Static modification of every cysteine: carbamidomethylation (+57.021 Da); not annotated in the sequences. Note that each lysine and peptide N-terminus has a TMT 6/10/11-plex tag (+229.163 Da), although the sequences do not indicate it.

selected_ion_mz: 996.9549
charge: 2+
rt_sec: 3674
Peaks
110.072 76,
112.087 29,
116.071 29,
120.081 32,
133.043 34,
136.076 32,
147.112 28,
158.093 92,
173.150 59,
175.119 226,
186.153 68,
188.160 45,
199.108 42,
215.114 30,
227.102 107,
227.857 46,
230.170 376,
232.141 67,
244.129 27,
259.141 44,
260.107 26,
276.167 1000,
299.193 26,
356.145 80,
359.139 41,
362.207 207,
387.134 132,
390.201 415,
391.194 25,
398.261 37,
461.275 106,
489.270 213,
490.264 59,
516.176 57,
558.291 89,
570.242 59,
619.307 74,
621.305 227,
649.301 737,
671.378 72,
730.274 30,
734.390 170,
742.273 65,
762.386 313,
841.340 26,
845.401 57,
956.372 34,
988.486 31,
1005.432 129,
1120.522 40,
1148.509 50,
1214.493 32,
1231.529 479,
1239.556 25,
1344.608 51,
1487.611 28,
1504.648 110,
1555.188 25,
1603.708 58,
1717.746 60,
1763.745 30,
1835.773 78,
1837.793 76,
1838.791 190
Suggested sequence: CVCIPECPEEVDTR
Chance of being right: 0.99
Theoretical neutral mass: 1991.8954 Da; Error: -0.1 ppm; From protein: RH45818p (SPARC, Q8SY75); Organism: Drosophila melanogaster; Observed mass: 1991.895 Da; Residues the ladder does not order: P5-E6, P8-E9
Peak assignments:
| m/z | ion |
|---|---|
| 112.087 | imm R-NH3 |
| 133.043 | imm C(cam) |
| 158.093 | y1-NH3 |
| 175.119 | y1 |
| 199.108 | int PE-CO |
| 227.102 | int PE |
| 230.170 | whole tag |
| 259.141 | y2-NH3 |
| 260.107 | int VC |
| 276.167 | y2 |
| 356.145 | int PEE |
| 362.207 | a1 |
| 387.134 | int PEC |
| 390.201 | b1 |
| 391.194 | y3 |
| 461.275 | a2 |
| 489.270 | b2 |
| 490.264 | y4 |
| 516.176 | int ECPE |
| 570.242 | int PEEVD |
| 619.307 | y5 |
| 621.305 | a3 |
| 649.301 | b3 |
| 734.390 | a4 |
| 742.273 | int PECPEE |
| 762.386 | b4 |
| 845.401 | y7 |
| 988.486 | b6 |
| 1005.432 | y8 |
| 1120.522 | a7 |
| 1148.509 | b7 |
| 1214.493 | y10-NH3 |
| 1231.529 | y10 |
| 1344.608 | y11 |
| 1487.611 | y12-NH3 |
| 1504.648 | y12 |
| 1603.708 | y13 |
| 1717.746 | b12 |

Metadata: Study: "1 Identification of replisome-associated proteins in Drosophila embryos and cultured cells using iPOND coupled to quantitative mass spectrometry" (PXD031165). Taxonomy: Drosophila melanogaster. Recorded for this sample: extract: iPOND streptavidin pull-down of EdU-labelled nascent chromatin; multiplexed conditions: EdU pulse and thymidine chase replicates. Digestion of the proteins employed trypsin. Ion dissociation was performed by HCD.